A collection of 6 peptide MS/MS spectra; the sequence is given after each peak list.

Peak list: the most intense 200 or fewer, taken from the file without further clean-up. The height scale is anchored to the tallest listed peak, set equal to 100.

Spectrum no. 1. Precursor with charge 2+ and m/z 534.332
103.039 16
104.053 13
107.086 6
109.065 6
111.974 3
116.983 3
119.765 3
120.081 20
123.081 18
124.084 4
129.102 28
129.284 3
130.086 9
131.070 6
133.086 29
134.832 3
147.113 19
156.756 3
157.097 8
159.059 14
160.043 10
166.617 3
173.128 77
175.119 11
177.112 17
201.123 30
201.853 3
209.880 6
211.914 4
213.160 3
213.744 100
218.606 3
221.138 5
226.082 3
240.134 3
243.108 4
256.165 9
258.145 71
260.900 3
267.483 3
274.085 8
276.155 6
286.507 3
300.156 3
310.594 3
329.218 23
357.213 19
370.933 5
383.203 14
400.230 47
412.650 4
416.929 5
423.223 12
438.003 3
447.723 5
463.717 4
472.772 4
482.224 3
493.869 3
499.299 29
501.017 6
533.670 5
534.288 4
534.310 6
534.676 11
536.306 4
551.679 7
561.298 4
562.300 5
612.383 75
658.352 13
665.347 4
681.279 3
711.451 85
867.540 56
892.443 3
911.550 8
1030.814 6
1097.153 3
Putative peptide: SLGVVLVPQR [99%]
Modified residues: none; Molecular formula: C48H86N14O13; Calculated mass: 1066.6499 Da; Protein's organism: Synechocystis sp.
Labelled peaks:
| m/z | ion |
|---|---|
| 175.119 | y1 |
| 400.230 | y3 |
| 499.299 | y4 |
| 612.383 | y5 |
| 711.451 | y6 |
| 867.540 | y8 |
| 201.123 | b2 |
| 258.145 | b3 |
| 357.213 | b4 |
| 383.203 | y3-17 |
| 240.134 | b3-18 |
| 173.128 | a2 |
| 329.218 | a4 |
| 129.102 | int. GV-28 |
| 157.097 | int. GV |
| 213.160 | int. VL |
| 256.165 | int. GVV |

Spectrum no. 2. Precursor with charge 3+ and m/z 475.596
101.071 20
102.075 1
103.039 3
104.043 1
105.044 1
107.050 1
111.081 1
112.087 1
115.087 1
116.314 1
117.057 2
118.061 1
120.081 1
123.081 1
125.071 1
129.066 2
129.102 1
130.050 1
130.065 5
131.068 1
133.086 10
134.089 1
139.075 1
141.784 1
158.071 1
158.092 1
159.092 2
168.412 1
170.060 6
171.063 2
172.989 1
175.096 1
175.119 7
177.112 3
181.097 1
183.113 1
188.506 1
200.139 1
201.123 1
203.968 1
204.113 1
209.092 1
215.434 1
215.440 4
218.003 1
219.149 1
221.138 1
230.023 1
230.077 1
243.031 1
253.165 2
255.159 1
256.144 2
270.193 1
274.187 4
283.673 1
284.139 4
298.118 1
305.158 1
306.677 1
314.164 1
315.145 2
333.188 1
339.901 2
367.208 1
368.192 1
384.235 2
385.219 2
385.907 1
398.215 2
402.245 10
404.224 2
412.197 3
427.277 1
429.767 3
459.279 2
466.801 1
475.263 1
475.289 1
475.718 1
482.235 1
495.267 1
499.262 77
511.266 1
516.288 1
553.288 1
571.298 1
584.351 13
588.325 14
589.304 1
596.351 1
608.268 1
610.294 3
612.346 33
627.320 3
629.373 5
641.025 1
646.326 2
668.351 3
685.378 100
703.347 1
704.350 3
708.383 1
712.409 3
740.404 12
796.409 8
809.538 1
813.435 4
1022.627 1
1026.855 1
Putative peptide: LRNDIQPWQVR [99%]
Modified residues: none; Molecular formula: C63H101N21O17; Calculated mass: 1423.7684 Da; Protein's organism: Synechocystis sp.
Labelled peaks:
| m/z | ion |
|---|---|
| 175.119 | y1 |
| 274.187 | y2 |
| 402.245 | y3 |
| 588.325 | y4 |
| 685.378 | y5 |
| 813.435 | y6 |
| 270.193 | b2 |
| 384.235 | b3 |
| 499.262 | b4 |
| 612.346 | b5 |
| 306.677 | b5(2+) |
| 740.404 | b6 |
| 158.092 | y1-17 |
| 385.219 | y3-17 |
| 571.298 | y4-17 |
| 668.351 | y5-17 |
| 796.409 | y6-17 |
| 253.165 | b2-17 |
| 367.208 | b3-17 |
| 482.235 | b4-17 |
| 584.351 | a5 |
| 712.409 | a6 |
| 230.077 | int. ND |
| 256.144 | int. PW-28 |
| 284.139 | int. PW |
| 315.145 | int. WQ |
| 412.197 | int. QPW |
| 511.266 | int. PWQV |
| 101.071 | imm(Q) |
| 112.087 | imm(R-17) |
| 159.092 | imm(W) |
| 102.075 | imm(Q) 13C |

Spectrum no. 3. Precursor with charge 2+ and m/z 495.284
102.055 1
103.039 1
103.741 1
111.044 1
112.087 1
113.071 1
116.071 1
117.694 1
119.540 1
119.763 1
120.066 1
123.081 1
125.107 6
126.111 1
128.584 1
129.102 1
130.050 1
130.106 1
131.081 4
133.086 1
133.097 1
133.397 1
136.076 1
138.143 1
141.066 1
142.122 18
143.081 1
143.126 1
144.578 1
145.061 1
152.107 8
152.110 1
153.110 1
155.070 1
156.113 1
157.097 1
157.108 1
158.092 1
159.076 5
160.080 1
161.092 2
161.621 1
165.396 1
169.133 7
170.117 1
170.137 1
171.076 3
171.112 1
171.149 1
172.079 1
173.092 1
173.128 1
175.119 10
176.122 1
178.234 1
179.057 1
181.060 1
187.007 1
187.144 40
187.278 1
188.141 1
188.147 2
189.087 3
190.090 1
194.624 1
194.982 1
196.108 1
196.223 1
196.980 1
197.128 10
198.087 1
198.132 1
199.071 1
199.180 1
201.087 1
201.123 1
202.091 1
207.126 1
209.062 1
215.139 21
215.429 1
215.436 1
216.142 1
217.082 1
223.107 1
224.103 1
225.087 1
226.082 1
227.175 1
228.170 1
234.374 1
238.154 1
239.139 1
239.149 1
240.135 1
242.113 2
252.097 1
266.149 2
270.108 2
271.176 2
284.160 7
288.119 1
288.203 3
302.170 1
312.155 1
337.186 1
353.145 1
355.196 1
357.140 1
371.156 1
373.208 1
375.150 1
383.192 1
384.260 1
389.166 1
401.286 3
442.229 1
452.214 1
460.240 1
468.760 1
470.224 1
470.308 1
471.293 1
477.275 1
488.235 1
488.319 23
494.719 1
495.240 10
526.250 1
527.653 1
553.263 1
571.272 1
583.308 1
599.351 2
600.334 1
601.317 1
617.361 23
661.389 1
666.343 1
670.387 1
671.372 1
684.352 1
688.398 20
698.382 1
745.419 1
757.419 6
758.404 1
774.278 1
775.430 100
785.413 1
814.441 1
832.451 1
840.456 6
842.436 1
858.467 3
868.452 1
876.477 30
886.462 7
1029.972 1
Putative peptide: LTSAESLLR [99%]
Modified residues: none; Molecular formula: C42H76N12O15; Calculated mass: 988.5553 Da; Protein's organism: Synechocystis sp.
Labelled peaks:
| m/z | ion |
|---|---|
| 175.119 | y1 |
| 288.203 | y2 |
| 401.286 | y3 |
| 488.319 | y4 |
| 617.361 | y5 |
| 688.398 | y6 |
| 775.430 | y7 |
| 876.477 | y8 |
| 215.139 | b2 |
| 302.170 | b3 |
| 373.208 | b4 |
| 157.108 | y1-18 |
| 158.092 | y1-17 |
| 271.176 | y2-17 |
| 384.260 | y3-17 |
| 470.308 | y4-18 |
| 471.293 | y4-17 |
| 599.351 | y5-18 |
| 600.334 | y5-17 |
| 670.387 | y6-18 |
| 671.372 | y6-17 |
| 757.419 | y7-18 |
| 758.404 | y7-17 |
| 858.467 | y8-18 |
| 197.128 | b2-18 |
| 284.160 | b3-18 |
| 355.196 | b4-18 |
| 571.272 | b6-18 |
| 684.352 | b7-18 |
| 187.144 | a2 |
| 131.081 | int. SA-28 |
| 141.066 | int. SA-18 |
| 159.076 | int. SA |
| 161.092 | int. TS-28 |
| 171.076 | int. TS-18 |
| 173.092 | int. AE-28 |
| 173.128 | int. SL-28 |
| 189.087 | int. TS |
| 199.071 | int. ES-18 |
| 199.180 | int. LL-28 |
| 201.087 | int. AE |
| 201.123 | int. SL |
| 217.082 | int. ES |
| 227.175 | int. LL |
| 270.108 | int. SAE-18 |
| 288.119 | int. SAE |
| 375.150 | int. SAES |
| 389.166 | int. TSAE |
| 102.055 | imm(E) |
| 112.087 | imm(R-17) |
| 160.080 | int. SA 13C |
| 172.079 | int. TS-18 13C |
| 176.122 | y1 13C |
| 188.147 | a2 13C |
| 190.090 | int. TS 13C |
| 198.132 | b2-18 13C |
| 202.091 | int. AE 13C |
| 216.142 | b2 13C |

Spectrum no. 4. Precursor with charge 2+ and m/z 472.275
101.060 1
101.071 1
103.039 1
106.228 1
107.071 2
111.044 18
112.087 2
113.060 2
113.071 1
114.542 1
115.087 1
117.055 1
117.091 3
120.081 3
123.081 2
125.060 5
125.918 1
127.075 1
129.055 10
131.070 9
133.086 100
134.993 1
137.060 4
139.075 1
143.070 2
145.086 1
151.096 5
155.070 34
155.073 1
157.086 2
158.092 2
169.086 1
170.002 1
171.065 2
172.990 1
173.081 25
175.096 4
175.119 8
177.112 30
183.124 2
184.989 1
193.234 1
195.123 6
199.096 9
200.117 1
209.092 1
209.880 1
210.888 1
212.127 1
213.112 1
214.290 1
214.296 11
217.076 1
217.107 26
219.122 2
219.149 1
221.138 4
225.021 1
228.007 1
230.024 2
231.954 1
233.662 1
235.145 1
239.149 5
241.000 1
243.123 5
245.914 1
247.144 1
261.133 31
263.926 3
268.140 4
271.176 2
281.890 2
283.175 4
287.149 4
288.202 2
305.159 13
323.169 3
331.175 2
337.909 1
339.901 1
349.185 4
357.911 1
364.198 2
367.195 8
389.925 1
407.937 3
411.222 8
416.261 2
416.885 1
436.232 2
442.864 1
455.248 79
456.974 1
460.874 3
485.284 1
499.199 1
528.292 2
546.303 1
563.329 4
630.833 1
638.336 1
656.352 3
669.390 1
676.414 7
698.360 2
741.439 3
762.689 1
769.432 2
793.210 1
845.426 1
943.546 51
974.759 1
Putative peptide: (pyro)-QRLFQLR [90%]
Modified residues: cyclisation to pyroglutamate on the N-terminus; Molecular formula: C43H70N14O10; Calculated mass: 942.5399 Da; Protein's organism: Synechocystis sp.
Labelled peaks:
| m/z | ion |
|---|---|
| 175.119 | y1 |
| 288.202 | y2 |
| 416.261 | y3 |
| 563.329 | y4 |
| 676.414 | y5 |
| 268.140 | b2 |
| 528.292 | b4 |
| 656.352 | b5 |
| 769.432 | b6 |
| 158.092 | y1-17 |
| 271.176 | y2-17 |
| 546.303 | y4-17 |
| 364.198 | b3-17 |
| 638.336 | b5-18 |
| 741.439 | a6 |
| 943.546 | parent |
| 101.071 | imm(Q) |
| 112.087 | imm(R-17) |
| 120.081 | imm(F) |

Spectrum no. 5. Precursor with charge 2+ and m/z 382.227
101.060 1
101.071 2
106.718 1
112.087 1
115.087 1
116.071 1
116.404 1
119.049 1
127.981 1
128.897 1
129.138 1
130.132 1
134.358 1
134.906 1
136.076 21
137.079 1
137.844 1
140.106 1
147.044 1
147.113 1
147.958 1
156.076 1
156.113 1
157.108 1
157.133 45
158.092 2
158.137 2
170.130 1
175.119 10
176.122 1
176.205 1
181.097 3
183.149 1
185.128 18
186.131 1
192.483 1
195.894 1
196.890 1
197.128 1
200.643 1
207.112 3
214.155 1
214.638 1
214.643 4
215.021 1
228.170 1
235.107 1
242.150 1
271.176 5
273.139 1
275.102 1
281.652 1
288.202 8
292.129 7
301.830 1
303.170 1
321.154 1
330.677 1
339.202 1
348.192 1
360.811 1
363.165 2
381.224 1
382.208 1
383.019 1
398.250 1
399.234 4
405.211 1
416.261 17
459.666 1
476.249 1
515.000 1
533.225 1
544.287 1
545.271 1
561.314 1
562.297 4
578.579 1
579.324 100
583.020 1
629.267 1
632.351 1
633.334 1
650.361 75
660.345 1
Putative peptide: IAYGALR [99%]
Modified residues: none; Molecular formula: C35H58N10O9; Calculated mass: 762.4388 Da; Protein's organism: Synechocystis sp.
Labelled peaks:
| m/z | ion |
|---|---|
| 175.119 | y1 |
| 288.202 | y2 |
| 416.261 | y4 |
| 579.324 | y5 |
| 650.361 | y6 |
| 185.128 | b2 |
| 348.192 | b3 |
| 405.211 | b4 |
| 476.249 | b5 |
| 157.108 | y1-18 |
| 158.092 | y1-17 |
| 271.176 | y2-17 |
| 398.250 | y4-18 |
| 399.234 | y4-17 |
| 562.297 | y5-17 |
| 281.652 | y5-17(2+) |
| 633.334 | y6-17 |
| 157.133 | a2 |
| 207.112 | int. AY-28 |
| 235.107 | int. AY |
| 242.150 | int. GAL |
| 292.129 | int. AYG |
| 363.165 | int. AYGA |
| 112.087 | imm(R-17) |
| 136.076 | imm(Y) |
| 137.079 | imm(Y) 13C |
| 158.137 | a2 13C |
| 176.122 | y1 13C |
| 186.131 | b2 13C |

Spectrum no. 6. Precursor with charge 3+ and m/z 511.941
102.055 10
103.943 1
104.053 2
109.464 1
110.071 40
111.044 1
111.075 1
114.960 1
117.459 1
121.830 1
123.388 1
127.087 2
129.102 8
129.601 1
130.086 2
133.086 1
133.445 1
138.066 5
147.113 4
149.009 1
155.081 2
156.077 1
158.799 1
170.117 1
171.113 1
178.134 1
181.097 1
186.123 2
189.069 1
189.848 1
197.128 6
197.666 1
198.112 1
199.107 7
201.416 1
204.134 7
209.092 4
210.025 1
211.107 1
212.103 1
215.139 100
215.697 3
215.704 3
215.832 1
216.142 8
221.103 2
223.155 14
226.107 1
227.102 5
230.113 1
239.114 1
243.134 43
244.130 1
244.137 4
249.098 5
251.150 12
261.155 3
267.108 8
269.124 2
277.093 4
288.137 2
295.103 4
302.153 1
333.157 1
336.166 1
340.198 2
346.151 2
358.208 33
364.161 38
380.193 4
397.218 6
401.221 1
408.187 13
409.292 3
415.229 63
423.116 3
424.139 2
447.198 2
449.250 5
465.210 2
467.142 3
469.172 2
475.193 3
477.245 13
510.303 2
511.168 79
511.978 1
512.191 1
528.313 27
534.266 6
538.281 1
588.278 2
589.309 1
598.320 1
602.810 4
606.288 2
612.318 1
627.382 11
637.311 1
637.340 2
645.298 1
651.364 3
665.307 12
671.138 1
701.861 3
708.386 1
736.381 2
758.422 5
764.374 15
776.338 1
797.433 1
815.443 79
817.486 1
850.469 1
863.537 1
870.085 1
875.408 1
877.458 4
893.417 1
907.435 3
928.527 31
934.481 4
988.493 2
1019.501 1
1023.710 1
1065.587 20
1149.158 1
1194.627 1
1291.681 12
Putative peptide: IEPEHIGMVIGPGGK [99%]
Modified residues: none; Molecular formula: C68H112N18O20S; Calculated mass: 1532.8021 Da; Protein's organism: Synechocystis sp.
Labelled peaks:
| m/z | ion |
|---|---|
| 147.113 | y1 |
| 204.134 | y2 |
| 261.155 | y3 |
| 358.208 | y4 |
| 415.229 | y5 |
| 528.313 | y6 |
| 627.382 | y7 |
| 758.422 | y8 |
| 815.443 | y9 |
| 928.527 | y10 |
| 1065.587 | y11 |
| 1194.627 | y12 |
| 1291.681 | y13 |
| 243.134 | b2 |
| 606.288 | b5 |
| 907.435 | b8 |
| 129.102 | y1-18 |
| 130.086 | y1-17 |
| 186.123 | y2-18 |
| 244.130 | y3-17 |
| 340.198 | y4-18 |
| 589.309 | y12-17(2+) |
| 701.861 | y14-18(2+) |
| 588.278 | b5-18 |
| 988.493 | b9-18 |
| 215.139 | a2 |
| 127.087 | int. GP-28 |
| 155.081 | int. GP |
| 171.113 | int. IG |
| 189.069 | int. GM |
| 199.107 | int. EP-28 |
| 209.092 | int. EP-18 |
| 212.103 | int. GPG |
| 223.155 | int. HI-28 |
| 227.102 | int. EP |
| 239.114 | int. EH-28 |
| 249.098 | int. EH-18 |
| 251.150 | int. HI |
| 267.108 | int. EH |
| 269.124 | int. GPGG |
| 288.137 | int. GMV |
| 302.153 | int. IGM |
| 346.151 | int. PEH-18 |
| 364.161 | int. PEH |
| 380.193 | int. EHI |
| 401.221 | int. IGMV |
| 477.245 | int. PEHI |
| 534.266 | int. PEHIG |
| 665.307 | int. PEHIGM |
| 102.055 | imm(E) |
| 104.053 | imm(M) |
| 110.071 | imm(H) |
| 111.075 | imm(H) 13C |
| 244.137 | b2 13C |

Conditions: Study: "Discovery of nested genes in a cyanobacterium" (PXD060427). Species of origin: Synechocystis sp. PCC 6803. The study combined ribosome profiling and deep proteomics to identify nested genes in the cyanobacterium Synechocystis sp. PCC 6803. FLAG-tagged proteins, including nested-gene products and their host-gene products, with sfGFP-FLAG as control, were expressed from a rhamnose-inducible plasmid and subjected to anti-FLAG co-immunoprecipitation in triplicate. High-density culture, rhamnose induction 24 h, bead lysis, DDM solubilisation, anti-FLAG M2 co-IP, FLAG peptide elution; Lys-C/trypsin digestion, StageTip cleanup; EASY-nLC 1200 C18 36 min gradient, Q Exactive HF DDA top7 HCD. Enzymatic digestion was performed using trypsin. Instrument: Q Exactive HF. The peak lists were processed by MaxQuant, which moves fragments of known charge to their 1+ m/z.